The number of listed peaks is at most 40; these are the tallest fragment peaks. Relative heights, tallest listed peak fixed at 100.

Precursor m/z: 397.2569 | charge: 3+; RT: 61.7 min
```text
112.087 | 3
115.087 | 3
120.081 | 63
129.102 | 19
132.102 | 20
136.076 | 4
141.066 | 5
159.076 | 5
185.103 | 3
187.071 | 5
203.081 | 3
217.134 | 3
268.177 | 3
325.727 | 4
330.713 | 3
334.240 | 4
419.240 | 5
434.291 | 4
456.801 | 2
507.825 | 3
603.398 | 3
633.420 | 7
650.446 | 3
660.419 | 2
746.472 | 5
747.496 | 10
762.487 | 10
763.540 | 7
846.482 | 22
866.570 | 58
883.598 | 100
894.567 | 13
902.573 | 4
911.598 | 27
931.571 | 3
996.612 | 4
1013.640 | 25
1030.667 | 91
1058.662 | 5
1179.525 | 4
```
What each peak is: 112.09 imm R-NH3, 120.08 imm F, 132.10 y1+, 268.18 b2-NH3+, 325.73 b5-NH3++, 334.24 b5++, 650.45 b5-NH3+, 747.50 b6-NH3+, 883.60 a7+, 894.57 b7-NH3+, 911.60 b7+, 1030.67 a8+, 1058.66 b8+
First choice: KRIIRPFFL [probable, 90%]
Mods: none
Chemical formula: C59H96N16O10
Mass error: -0.6 ppm
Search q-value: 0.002
Protein: Receptor expression-enhancing protein 5 (REEP5, Q00765)
Location: 138-146
Organism: Homo sapiens
Measured neutral mass: 1188.749 Da
Order taken from the database: K1-R5, P6-F7

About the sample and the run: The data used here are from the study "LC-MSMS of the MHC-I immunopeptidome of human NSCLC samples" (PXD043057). The sample derives from Homo sapiens. Keep in mind that nobody digested this sample with a protease before measuring it. The instrument used was orbitrap.